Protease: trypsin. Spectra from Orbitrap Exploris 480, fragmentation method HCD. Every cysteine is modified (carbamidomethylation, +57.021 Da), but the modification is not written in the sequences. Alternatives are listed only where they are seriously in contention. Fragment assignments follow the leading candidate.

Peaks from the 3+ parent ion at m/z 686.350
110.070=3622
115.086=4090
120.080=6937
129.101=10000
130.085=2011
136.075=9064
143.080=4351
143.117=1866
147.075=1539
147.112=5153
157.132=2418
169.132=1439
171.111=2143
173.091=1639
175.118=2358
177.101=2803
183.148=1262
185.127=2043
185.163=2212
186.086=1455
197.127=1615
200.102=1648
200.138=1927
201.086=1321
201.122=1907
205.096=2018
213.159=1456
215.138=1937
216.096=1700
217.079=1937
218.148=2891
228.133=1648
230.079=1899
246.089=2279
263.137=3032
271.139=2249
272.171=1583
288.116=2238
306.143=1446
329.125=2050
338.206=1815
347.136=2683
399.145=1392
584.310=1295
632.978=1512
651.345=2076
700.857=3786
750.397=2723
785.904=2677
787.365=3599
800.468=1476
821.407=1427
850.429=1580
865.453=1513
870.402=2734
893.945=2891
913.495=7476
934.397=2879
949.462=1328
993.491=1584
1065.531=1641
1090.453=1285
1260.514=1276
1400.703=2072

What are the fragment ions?
110.070: imm H, 115.086: a2, 120.080: imm F, 129.101: y1-H2O, 130.085: y1-NH3, 143.080: b2, 147.112: y1, 200.138: y2-H2O, 201.122: y2-NH3, 218.148: y2, 228.133: internal AVG, 271.139: b3, 288.116: internal SEA, 700.857: y12 2+, 750.397: y13 2+, 785.904: y14 2+, 850.429: y15 2+, 893.945: y16 2+, 949.462: y17-NH3 2+, 993.491: y18 2+, 1400.703: y12

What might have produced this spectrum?
AAQSEAVGDQFEKIEHVAK
Estimated confidence: 0.99

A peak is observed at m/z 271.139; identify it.
Peak m/z 271.139 -> b3: the first 3 residues (AAQ), charge 1+.